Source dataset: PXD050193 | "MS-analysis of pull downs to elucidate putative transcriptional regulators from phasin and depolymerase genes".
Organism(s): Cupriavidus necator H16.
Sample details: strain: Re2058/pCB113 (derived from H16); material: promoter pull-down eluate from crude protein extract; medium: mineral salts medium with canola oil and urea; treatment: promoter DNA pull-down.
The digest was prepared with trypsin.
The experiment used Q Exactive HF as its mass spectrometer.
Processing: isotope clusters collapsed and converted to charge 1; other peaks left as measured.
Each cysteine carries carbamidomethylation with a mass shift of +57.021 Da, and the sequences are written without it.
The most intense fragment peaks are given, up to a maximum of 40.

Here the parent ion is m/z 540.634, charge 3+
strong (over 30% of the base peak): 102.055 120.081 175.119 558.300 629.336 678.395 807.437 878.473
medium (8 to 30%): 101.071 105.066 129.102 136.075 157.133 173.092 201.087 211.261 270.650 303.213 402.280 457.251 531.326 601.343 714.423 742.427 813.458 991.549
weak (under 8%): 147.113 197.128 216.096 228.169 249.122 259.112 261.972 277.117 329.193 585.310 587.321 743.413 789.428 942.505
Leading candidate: RATQTAIAEFEVKR 0.99
Elemental formula: C70H118N22O22; Calculated mass: 1618.8791 Da; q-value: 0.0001; Source protein: Large ribosomal subunit protein bL9 (rplI, Q0K9E8); Residues: 38-51; Residues whose order the peaks leave open: R1-T3
Peak labels: imm. Q at 101.071, imm. E at 102.055, imm. F at 120.081, int AT at 173.092, y1+ at 175.119, int AE at 201.087, int VK at 228.169, int EF-CO at 249.122, b5-H2O++ at 270.650, int EF at 277.117, y2+ at 303.213, b3+ at 329.193, y3+ at 402.280, b4+ at 457.251, y4+ at 531.326, b5+ at 558.300, a6+ at 601.343, b6+ at 629.336, y5+ at 678.395, a7+ at 714.423, b7+ at 742.427, y6-H2O+ at 789.428, y6+ at 807.437, b8+ at 813.458, y7+ at 878.473, b9+ at 942.505, y8+ at 991.549